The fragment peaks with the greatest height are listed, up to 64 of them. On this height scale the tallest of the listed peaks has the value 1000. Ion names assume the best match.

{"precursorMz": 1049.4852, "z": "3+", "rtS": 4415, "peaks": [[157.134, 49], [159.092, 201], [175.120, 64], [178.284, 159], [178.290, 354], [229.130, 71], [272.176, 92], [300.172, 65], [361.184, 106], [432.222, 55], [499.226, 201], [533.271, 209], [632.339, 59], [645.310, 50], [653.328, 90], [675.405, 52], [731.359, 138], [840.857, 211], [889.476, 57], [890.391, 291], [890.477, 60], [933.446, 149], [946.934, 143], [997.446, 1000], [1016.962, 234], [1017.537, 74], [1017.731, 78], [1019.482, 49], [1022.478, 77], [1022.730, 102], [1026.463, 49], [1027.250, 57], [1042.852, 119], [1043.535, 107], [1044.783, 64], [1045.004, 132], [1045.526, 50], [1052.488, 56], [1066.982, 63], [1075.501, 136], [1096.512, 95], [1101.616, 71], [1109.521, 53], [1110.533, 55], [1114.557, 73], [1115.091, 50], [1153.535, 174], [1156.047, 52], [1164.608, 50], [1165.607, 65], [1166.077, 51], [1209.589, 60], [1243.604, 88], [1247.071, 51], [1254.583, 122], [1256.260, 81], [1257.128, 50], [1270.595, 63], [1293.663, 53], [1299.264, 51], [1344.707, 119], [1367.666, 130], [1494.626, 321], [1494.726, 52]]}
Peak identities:
- 159.092: W immonium
- 175.120: y_1
- 499.226: y_9²⁺
- 731.359: b_6
- 933.446: y_9-CH4SO
- 997.446: y_9
- 1096.512: y_10
- 1153.535: y_11
- 1254.583: y_12
- 1367.666: y_13
- 1494.626: b_13
Candidates, best first:
* LPMNFQPYDSDADWVITGVPFDM[Oxidation]ATSGR, probability 90%
Modified residues: oxidation on M23
Theoretical neutral mass: 3145.4161 Da
Bonds covered: 8 of 27
Protein: Agmatinase (speB, P60652)
Protein positions: 22-49
Residues the ladder does not order: L1-Q6, P7-D13, W14-V15, P20-G27

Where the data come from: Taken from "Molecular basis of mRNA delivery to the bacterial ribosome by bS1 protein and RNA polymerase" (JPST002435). Material from Escherichia coli was analysed. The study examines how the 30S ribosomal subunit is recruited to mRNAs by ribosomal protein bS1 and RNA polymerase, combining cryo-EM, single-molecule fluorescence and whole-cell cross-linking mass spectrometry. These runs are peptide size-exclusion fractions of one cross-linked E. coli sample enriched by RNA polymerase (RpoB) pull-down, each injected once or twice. Sample conditions: fraction: peptide SEC fraction 6. Protease used: trypsin. Fragmentation was carried out by HCD, with Orbitrap Fusion Lumos as the instrument.